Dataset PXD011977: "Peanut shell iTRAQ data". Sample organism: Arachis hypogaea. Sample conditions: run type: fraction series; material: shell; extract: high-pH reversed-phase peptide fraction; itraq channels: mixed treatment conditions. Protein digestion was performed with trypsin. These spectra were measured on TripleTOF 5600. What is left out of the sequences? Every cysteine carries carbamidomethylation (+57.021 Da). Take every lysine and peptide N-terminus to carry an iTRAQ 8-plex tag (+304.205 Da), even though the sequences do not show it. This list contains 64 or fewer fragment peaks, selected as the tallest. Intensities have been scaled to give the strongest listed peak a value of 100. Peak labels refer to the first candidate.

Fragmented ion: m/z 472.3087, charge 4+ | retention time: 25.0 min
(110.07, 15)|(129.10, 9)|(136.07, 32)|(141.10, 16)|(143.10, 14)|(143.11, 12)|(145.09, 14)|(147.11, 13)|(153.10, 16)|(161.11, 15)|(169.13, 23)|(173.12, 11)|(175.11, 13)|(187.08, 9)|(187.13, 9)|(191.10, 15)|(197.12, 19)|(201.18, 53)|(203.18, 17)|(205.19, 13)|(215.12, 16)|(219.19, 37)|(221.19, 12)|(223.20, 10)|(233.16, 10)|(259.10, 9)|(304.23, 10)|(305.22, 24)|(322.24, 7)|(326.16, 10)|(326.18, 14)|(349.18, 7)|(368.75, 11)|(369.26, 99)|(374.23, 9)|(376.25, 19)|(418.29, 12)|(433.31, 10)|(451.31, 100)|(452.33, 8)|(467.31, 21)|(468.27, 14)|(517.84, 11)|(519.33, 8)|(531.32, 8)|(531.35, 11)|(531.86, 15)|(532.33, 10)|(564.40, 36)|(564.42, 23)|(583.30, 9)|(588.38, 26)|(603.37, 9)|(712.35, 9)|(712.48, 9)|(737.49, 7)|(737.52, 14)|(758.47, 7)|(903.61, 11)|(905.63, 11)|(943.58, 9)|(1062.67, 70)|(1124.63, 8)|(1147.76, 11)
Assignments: b1++ 369.26, y1+ 451.31, b3++ 467.31, y2+ 564.40, b5++ 588.38, a3+ 905.63, b4+ 1062.67
Candidate peptides:
1) KPVELFLK, 0.99
Calculated monoisotopic mass: 1885.2169 Da
Mass error: -5.9 ppm
Share of listed intensity explained: 32%
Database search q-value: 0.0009
Measured neutral mass: 1885.206 Da
Order not fixed by the main ion series: P2-V3